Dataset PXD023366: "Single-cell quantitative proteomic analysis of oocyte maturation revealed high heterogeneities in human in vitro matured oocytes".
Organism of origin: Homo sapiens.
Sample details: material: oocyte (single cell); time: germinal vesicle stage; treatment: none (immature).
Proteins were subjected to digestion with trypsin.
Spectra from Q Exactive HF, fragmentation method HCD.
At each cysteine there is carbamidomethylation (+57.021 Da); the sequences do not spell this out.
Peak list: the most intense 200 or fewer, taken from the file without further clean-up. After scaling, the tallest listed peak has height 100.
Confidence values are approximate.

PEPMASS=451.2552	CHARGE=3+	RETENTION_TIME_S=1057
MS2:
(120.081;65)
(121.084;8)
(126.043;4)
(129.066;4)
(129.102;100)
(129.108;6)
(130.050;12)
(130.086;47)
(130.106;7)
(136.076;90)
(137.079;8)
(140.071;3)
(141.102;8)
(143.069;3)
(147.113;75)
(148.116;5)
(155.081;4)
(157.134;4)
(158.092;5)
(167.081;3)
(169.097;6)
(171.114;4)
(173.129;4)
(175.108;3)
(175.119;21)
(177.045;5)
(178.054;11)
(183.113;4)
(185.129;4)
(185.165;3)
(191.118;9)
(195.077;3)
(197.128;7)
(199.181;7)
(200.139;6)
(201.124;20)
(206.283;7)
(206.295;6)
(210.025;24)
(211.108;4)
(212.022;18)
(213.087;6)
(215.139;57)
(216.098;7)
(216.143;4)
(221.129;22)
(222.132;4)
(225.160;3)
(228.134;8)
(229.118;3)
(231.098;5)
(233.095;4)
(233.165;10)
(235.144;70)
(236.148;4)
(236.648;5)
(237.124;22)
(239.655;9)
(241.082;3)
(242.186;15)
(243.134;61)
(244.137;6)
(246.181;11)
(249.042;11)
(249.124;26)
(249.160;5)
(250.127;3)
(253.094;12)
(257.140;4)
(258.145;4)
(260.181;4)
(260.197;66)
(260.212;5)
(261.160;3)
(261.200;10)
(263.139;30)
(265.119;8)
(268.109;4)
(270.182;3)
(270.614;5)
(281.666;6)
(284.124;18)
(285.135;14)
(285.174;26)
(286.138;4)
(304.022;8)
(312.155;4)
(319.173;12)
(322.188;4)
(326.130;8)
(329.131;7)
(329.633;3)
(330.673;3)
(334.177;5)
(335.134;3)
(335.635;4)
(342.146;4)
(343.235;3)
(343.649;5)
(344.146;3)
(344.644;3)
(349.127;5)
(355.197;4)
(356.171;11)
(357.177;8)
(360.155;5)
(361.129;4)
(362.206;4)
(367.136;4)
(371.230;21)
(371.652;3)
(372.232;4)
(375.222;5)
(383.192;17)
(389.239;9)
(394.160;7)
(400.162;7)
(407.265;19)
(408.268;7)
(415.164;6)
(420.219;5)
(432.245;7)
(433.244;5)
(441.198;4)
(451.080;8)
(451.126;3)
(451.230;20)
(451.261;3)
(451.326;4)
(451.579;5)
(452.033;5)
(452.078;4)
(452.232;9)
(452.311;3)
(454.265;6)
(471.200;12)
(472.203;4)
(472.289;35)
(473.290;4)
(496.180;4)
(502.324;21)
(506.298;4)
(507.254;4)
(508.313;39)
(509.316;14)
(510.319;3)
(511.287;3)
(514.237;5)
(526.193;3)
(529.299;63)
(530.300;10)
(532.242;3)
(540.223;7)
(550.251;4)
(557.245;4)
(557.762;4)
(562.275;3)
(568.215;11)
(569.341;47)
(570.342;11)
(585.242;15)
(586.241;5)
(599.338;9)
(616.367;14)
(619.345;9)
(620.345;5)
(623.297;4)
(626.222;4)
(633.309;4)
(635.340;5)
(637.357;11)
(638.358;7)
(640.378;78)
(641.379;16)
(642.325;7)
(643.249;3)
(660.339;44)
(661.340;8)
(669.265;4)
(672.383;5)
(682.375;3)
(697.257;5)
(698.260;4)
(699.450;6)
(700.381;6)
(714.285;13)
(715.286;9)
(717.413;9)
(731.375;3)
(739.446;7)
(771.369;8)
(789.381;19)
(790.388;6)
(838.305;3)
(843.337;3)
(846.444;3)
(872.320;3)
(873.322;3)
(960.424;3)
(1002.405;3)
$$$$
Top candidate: LKTYETNLEIK - 99%
PTMs: none
Precursor mass error: +3.2 ppm
Matched intensity: 24%
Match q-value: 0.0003
Organism: Homo sapiens
Precursor neutral mass: 1350.744 Da
Order taken from the database: L1-K2
Ions assigned:
ion	m/z
y1-H2O	129.102
y1-NH3	130.086
imm. Y	136.076
imm. Y M+1	137.079
y1	147.113
y1 M+1	148.116
b2-NH3	225.160
b2	242.186
y2	260.197
y2 M+1	261.200
b3	343.235
internal NLE	357.177
y3-H2O	371.230
y3-H2O M+1	372.232
y3	389.239
internal TYE	394.160
y4	502.324
b4	506.298
y5-NH3	599.338
y5	616.367
b5	635.340
y6-NH3	700.381
y6	717.413
Further peaks fit a co-eluting peptide: YVAPPSLR (2+), giving y1 175.119, b2 263.139, b3 334.177, y4 472.289, y5 569.341, y6 640.378, y7 739.446